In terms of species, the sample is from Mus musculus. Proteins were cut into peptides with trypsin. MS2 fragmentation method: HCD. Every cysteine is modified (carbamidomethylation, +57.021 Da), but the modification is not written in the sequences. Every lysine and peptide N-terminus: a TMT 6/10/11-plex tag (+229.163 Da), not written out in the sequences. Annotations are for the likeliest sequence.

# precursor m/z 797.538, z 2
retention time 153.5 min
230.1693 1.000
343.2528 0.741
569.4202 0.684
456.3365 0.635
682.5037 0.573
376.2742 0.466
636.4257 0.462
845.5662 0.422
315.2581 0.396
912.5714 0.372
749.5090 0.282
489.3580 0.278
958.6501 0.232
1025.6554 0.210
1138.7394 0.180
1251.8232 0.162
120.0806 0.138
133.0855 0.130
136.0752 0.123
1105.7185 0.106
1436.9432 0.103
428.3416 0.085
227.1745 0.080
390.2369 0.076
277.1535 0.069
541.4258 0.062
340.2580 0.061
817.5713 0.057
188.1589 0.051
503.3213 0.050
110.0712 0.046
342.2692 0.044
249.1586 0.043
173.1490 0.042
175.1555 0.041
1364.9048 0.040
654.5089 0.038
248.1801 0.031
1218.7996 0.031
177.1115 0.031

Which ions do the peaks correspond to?
376.2742 y1, 489.3580 y2, 636.4257 y3, 749.5090 y4, 912.5714 y5, 1025.6554 y6, 1138.7394 y7, 1251.8232 y8, 343.2528 b1, 456.3365 b2, 569.4202 b3, 682.5037 b4, 845.5662 b5, 958.6501 b6, 1105.7185 b7, 1218.7996 b8, 315.2581 a1, 428.3416 a2, 541.4258 a3, 654.5089 a4, 817.5713 a5, 227.1745 IL internal, 249.1586 LY-CO internal, 277.1535 LY internal, 340.2580 ILL internal, 390.2369 LLY internal, 503.3213 ILLY internal, 120.0806 immonium F, 136.0752 immonium Y, 230.1693 tag ion

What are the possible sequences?
1) IILLYIFLK (confidence 99%)